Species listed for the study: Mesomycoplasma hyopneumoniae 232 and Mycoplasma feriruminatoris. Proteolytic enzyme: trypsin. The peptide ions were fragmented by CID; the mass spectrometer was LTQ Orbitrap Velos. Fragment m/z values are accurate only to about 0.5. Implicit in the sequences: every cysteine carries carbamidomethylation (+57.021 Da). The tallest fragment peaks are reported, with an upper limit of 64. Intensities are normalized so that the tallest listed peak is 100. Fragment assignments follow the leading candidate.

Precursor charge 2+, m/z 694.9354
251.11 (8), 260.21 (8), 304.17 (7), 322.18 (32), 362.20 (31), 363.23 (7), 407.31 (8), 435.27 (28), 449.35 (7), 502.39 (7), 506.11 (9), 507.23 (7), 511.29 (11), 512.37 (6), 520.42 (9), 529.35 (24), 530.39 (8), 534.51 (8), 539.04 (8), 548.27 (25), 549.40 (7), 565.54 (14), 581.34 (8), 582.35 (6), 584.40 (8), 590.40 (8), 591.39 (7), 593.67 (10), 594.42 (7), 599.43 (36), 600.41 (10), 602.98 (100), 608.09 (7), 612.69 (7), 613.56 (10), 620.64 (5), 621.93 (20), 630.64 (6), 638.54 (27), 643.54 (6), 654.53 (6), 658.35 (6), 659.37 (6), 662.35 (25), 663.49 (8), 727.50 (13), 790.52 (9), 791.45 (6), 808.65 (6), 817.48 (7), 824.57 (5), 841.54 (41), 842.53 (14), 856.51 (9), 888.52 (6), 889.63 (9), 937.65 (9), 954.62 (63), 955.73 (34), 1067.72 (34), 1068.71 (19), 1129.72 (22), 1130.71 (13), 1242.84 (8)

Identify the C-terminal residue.
Lysine, symbol K.

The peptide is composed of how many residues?
It has 12 residues.

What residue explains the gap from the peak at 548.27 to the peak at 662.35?
That is a gap of 114.08, so it matches asparagine (N) (residue mass 114.04).

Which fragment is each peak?
260.21 -> y2, 502.39 -> y4, 599.43 -> y5, 727.50 -> y6, 841.54 -> y7, 954.62 -> y8, 1067.72 -> y9, 534.51 -> y9^2, 602.98 -> y10^2, 638.54 -> y11^2, 322.18 -> b3, 435.27 -> b4, 548.27 -> b5, 662.35 -> b6, 790.52 -> b7, 1129.72 -> b10, 565.54 -> b10^2, 1242.84 -> b11, 621.93 -> b11^2, 581.34 -> y5-H2O, 824.57 -> y7-NH3, 937.65 -> y8-NH3, 304.17 -> b3-H2O, 407.31 -> a4, 520.42 -> a5, 549.40 -> b5 iso1, 600.41 -> y5 iso1, 663.49 -> b6 iso1, 791.45 -> b7 iso1, 842.53 -> y7 iso1, 955.73 -> y8 iso1, 1068.71 -> y9 iso1, 1130.71 -> b10 iso1

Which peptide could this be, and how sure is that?
#1 IAHLLNKPLELK (99%)

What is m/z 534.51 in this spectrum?
The peak at m/z 534.51 is the ion y9^2, which here means the last 9 residues (LLNKPLELK), charge 2+.

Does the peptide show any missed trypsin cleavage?
Missed cleavages: none.